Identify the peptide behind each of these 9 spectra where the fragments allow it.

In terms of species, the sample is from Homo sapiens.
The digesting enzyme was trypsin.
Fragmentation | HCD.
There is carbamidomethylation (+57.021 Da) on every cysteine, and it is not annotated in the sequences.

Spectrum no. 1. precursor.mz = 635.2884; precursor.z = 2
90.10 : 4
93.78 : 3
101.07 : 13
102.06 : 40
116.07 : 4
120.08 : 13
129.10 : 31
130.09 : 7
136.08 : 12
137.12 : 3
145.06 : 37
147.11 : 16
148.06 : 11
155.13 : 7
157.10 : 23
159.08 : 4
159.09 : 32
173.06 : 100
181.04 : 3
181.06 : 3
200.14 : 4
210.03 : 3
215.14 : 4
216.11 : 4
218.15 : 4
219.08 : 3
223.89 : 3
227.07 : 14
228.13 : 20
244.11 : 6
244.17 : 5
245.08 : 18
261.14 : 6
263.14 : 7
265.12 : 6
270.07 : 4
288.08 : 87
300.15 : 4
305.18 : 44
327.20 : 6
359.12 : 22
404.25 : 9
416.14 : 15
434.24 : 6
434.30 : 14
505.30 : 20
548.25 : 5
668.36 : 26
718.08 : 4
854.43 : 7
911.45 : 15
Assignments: 147.11 is y1; 218.15 is y2; 305.18 is y3; 404.25 is y4; 505.30 is y5; 668.36 is y6; 854.43 is y7; 911.45 is y8; 173.06 is b1; 288.08 is b2; 359.12 is b3; 416.14 is b4; 129.10 is y1-H2O; 130.09 is y1-NH3; 200.14 is y2-H2O; 270.07 is b2-H2O; 145.06 is a1; 216.11 is internal GW-CO; 244.11 is internal GW; 265.12 is internal YT; 102.06 is E immonium; 136.08 is Y immonium; 159.09 is W immonium
Peptide candidates: {"(+43.01)-EDAGWYTVSAK": 0.99}
Theoretical neutral mass: 1268.5673 Da | Error: -4.0 ppm | Neutral mass: 1268.562 Da

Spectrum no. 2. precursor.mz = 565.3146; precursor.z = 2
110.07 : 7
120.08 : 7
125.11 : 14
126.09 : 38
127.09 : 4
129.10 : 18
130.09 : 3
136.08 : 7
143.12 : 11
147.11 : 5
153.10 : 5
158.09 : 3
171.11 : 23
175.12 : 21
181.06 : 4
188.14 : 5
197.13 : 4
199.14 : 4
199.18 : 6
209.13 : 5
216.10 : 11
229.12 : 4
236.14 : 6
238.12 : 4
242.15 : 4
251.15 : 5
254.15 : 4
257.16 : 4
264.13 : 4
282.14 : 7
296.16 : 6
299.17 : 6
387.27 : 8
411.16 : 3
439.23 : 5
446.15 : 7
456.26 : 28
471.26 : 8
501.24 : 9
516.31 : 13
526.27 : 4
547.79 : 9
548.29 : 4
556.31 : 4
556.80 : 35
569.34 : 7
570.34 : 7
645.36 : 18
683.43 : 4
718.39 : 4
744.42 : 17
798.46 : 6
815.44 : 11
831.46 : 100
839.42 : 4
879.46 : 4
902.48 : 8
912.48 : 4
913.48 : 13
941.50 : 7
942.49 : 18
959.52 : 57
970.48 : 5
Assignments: 175.12 is y1; 387.27 is y3; 516.31 is y4; 645.36 is y5; 744.42 is y6; 831.46 is y7; 959.52 is y8; 171.11 is b1; 299.17 is b2; 158.09 is y1-NH3; 257.16 is y2-NH3; 941.50 is y8-H2O; 942.49 is y8-NH3; 471.26 is y8-H2O 2+; 282.14 is b2-NH3; 839.42 is b7-NH3; 143.12 is a1; 556.31 is prec-H2O 2+; 556.80 is prec-NH3 2+; 216.10 is internal QS; 229.12 is internal VE
Peptide candidates: {"(+42.01)-KQSVEEIVR": 0.99}
Theoretical neutral mass: 1128.6139 Da | Error: +0.7 ppm | Neutral mass: 1128.615 Da

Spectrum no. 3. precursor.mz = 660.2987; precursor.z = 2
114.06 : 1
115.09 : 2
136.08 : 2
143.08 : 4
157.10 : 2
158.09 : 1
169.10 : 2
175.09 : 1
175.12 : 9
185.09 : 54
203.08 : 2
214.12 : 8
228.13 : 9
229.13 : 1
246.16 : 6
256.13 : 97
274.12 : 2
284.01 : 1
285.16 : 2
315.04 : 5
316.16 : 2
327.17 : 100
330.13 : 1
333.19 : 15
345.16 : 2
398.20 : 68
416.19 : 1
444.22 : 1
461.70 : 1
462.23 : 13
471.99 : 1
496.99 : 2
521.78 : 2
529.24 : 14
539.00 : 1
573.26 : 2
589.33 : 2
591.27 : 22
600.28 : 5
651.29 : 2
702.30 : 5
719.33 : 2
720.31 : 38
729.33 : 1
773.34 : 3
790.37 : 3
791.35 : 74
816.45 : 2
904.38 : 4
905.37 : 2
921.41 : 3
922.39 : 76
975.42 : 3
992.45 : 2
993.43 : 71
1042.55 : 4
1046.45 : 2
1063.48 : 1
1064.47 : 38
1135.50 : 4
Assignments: 175.12 is y1; 246.16 is y2; 333.19 is y3; 462.23 is y4; 719.33 is y6; 790.37 is y7; 921.41 is y8; 992.45 is y9; 1063.48 is y10; 316.16 is y3-NH3; 444.22 is y4-H2O; 573.26 is y5-NH3; 702.30 is y6-NH3; 773.34 is y7-NH3; 904.38 is y8-NH3; 975.42 is y9-NH3; 1046.45 is y10-NH3; 158.09 is a2; 651.29 is prec-H2O 2+
Peptide candidates: {"(+43.01)-AAAAAMAEQESAR": 0.55, "(+43.01)-AAAAAMAQEESAR": 0.35}
Neutral mass: 1318.583 Da

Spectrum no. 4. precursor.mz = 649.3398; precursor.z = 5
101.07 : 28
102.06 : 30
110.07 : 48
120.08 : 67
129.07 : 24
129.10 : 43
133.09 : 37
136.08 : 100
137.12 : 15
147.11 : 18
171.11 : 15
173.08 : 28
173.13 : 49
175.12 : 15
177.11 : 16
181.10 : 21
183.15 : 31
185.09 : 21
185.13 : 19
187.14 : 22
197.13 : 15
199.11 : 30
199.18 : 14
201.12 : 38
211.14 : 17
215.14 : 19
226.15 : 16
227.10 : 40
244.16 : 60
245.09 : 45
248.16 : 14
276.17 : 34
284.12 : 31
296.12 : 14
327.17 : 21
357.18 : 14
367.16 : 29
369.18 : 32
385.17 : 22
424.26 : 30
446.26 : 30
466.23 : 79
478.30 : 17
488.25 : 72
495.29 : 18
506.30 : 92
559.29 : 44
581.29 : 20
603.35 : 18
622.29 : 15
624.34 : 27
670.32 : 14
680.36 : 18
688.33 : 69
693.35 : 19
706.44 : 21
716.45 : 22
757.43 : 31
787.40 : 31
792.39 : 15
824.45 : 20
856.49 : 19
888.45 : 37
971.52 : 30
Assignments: 147.11 is y1; 244.16 is y2; 488.25 is y4; 559.29 is y5; 688.33 is y6; 787.40 is y7; 888.45 is y8; 693.35 is y13 2+; 506.30 is b4; 603.35 is b5; 757.43 is b7; 856.49 is b8; 971.52 is b9; 129.10 is y1-H2O; 226.15 is y2-H2O; 424.26 is y4-CH4SO; 495.29 is y5-CH4SO; 624.34 is y6-CH4SO; 670.32 is y6-H2O; 824.45 is y8-CH4SO; 478.30 is a4; 284.12 is internal PEG; 327.17 is internal PTQ; 369.18 is internal PGVD; 385.17 is internal PEGT; 466.23 is internal PPGVD; 101.07 is Q immonium; 102.06 is E immonium; 136.08 is Y immonium
Peptide candidates: {"KYTLPPGVDPTQVSSSLSPEGTLTVEAPM(+15.99)PK": 0.90}
Theoretical neutral mass: 3241.6428 Da | Error: +6.1 ppm | Neutral mass: 3241.663 Da

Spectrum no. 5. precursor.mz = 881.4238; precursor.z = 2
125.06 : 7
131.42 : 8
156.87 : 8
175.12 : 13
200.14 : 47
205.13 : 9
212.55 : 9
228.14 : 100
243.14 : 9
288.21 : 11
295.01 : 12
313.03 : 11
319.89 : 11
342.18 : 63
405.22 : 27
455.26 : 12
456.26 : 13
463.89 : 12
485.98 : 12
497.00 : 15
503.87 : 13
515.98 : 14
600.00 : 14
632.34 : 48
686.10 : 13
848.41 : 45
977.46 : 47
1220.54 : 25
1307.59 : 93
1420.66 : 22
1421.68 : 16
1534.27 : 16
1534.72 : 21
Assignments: 175.12 is y1; 288.21 is y2; 632.34 is y5; 848.41 is y7; 977.46 is y8; 1220.54 is y10; 1307.59 is y11; 1420.66 is y12; 1534.72 is y13; 228.14 is b2; 342.18 is b3; 455.26 is b4; 200.14 is a2; 243.14 is internal EI
Peptide candidates: {"NLNLSNEETDQSEIR": 0.99}
Theoretical neutral mass: 1760.8177 Da | Error: +8.7 ppm | Neutral mass: 1760.833 Da

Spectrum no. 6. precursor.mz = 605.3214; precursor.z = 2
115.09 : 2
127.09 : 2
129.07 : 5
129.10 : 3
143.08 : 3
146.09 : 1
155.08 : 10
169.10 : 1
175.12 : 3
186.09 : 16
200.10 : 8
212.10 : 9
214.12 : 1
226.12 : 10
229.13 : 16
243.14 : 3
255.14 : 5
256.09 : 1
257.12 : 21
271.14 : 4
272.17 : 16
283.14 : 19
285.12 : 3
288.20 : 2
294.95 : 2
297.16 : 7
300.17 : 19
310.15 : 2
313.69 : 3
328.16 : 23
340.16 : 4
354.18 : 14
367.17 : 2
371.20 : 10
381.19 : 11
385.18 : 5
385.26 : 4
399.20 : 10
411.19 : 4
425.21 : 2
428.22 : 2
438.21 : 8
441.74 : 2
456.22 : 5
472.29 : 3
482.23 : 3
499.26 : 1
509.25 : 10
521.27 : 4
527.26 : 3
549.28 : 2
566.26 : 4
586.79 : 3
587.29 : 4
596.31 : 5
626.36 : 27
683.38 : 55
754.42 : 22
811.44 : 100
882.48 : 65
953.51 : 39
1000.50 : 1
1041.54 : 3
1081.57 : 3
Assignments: 175.12 is y1; 272.17 is y2; 385.26 is y3; 472.29 is y4; 626.36 is y6; 683.38 is y7; 754.42 is y8; 811.44 is y9; 882.48 is y10; 441.74 is y10 2+; 953.51 is y11; 1081.57 is y13; 129.07 is b2; 186.09 is b3; 257.12 is b4; 328.16 is b5; 399.20 is b6; 456.22 is b7; 527.26 is b8; 255.14 is y2-NH3; 310.15 is b5-H2O; 381.19 is b6-H2O; 438.21 is b7-H2O; 509.25 is b8-H2O; 566.26 is b9-H2O; 229.13 is a4; 300.17 is a5; 371.20 is a6; 428.22 is a7; 499.26 is a8; 596.31 is prec-H2O 2+; 115.09 is internal AA-CO; 127.09 is internal GP-CO; 143.08 is internal AA; 155.08 is internal GP; 200.10 is internal AGA; 212.10 is internal GPG; 214.12 is internal AAA; 226.12 is internal AGP; 271.14 is internal AGAA; 283.14 is internal GAGP
Peptide candidates: {"GAGAAAGAGPGSLPR": 0.99}
Theoretical neutral mass: 1208.6262 Da | Error: +1.7 ppm | Neutral mass: 1208.628 Da

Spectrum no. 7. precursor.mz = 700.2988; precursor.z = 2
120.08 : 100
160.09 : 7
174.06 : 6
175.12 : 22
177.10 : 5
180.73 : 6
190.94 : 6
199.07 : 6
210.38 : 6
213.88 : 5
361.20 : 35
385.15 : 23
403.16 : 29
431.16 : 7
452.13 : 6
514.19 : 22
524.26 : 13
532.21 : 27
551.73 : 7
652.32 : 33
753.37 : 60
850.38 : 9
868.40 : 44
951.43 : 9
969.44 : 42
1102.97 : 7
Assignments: 175.12 is y1; 361.20 is y2; 524.26 is y3; 652.32 is y5; 753.37 is y6; 868.40 is y7; 969.44 is y8; 431.16 is b4; 532.21 is b5; 850.38 is y7-H2O; 951.43 is y8-H2O; 514.19 is b5-H2O; 199.07 is a2; 403.16 is a4; 120.08 is F immonium
Peptide candidates: {"(-17.03)-QDGFTDTGAYWR": 0.99}
Theoretical neutral mass: 1398.5840 Da | Error: -0.7 ppm | Neutral mass: 1398.583 Da

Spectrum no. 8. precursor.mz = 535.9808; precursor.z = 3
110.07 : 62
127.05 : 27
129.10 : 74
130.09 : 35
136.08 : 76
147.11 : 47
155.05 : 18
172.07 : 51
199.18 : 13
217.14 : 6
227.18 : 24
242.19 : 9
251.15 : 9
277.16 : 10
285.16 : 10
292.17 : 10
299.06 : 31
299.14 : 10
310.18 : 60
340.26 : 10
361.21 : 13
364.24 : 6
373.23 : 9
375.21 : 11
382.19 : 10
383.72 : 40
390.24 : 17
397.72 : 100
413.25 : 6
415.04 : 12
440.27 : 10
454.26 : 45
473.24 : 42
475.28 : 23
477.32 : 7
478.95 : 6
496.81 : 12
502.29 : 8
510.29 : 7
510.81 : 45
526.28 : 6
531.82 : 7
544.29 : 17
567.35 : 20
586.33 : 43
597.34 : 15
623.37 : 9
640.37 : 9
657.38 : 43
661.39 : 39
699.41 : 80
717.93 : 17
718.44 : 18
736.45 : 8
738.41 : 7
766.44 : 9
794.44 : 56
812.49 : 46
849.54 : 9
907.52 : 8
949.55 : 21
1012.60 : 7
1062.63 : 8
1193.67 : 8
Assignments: 147.11 is y1; 310.18 is y2; 473.24 is y3; 586.33 is y4; 699.41 is y5; 812.49 is y6; 949.55 is y7; 475.28 is y7 2+; 1062.63 is y8; 531.82 is y8 2+; 1193.67 is y9; 597.34 is y9 2+; 661.39 is y10 2+; 717.93 is y11 2+; 478.95 is y11 3+; 172.07 is b2; 285.16 is b3; 413.25 is b4; 544.29 is b5; 657.38 is b6; 794.44 is b7; 397.72 is b7 2+; 907.52 is b8; 454.26 is b8 2+; 510.81 is b9 2+; 567.35 is b10 2+; 129.10 is y1-H2O; 130.09 is y1-NH3; 292.17 is y2-H2O; 766.44 is y12-NH3 2+; 155.05 is b2-NH3; 526.28 is b5-H2O; 502.29 is b9-NH3 2+; 640.37 is b11-NH3 2+; 199.18 is internal IL-CO; 227.18 is internal IL; 242.19 is internal LK; 251.15 is internal IH; 277.16 is internal LY; 340.26 is internal ILL; 364.24 is internal IHI; 373.23 is internal LKM; 382.19 is internal MIH; 390.24 is internal LLY; 477.32 is internal IHIL; 510.29 is internal KMIH; 110.07 is H immonium; 136.08 is Y immonium; 718.44 is y11 2+ M+1
Peptide candidates: {"GNLKMIHILLYYK": 0.99}
Theoretical neutral mass: 1604.9113 Da | Error: +5.8 ppm | Neutral mass: 1604.921 Da

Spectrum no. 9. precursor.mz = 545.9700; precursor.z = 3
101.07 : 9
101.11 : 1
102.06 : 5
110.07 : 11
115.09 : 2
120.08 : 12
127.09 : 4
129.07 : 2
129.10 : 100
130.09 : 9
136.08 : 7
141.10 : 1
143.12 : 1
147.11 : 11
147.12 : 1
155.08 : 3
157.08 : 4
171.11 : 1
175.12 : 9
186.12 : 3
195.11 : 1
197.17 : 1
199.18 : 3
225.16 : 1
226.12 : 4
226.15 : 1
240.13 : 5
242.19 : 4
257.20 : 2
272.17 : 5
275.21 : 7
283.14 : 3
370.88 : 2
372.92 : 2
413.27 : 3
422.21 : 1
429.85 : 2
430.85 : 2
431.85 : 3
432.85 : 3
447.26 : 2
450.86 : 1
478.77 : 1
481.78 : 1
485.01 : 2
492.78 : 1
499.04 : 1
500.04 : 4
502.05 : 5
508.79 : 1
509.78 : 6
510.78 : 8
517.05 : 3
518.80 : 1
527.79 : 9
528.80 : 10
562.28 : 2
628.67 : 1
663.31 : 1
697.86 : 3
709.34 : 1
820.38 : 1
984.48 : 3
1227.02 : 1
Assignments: 147.11 is y1; 275.21 is y2; 447.26 is y4; 562.28 is y5; 984.48 is y8; 697.86 is y12 2+; 242.19 is b2; 129.10 is y1-H2O; 130.09 is y1-NH3; 257.20 is y2-H2O; 820.38 is y7-NH3; 225.16 is b2-NH3; 141.10 is b3-H2O 2+; 283.14 is internal GPQ; 101.07 is Q immonium; 101.11 is K immonium; 120.08 is F immonium
Peptide candidates: {"LKGPQKFQFDGDKK": 0.90}
Theoretical neutral mass: 1634.8780 Da | Error: +6.2 ppm | Neutral mass: 1634.888 Da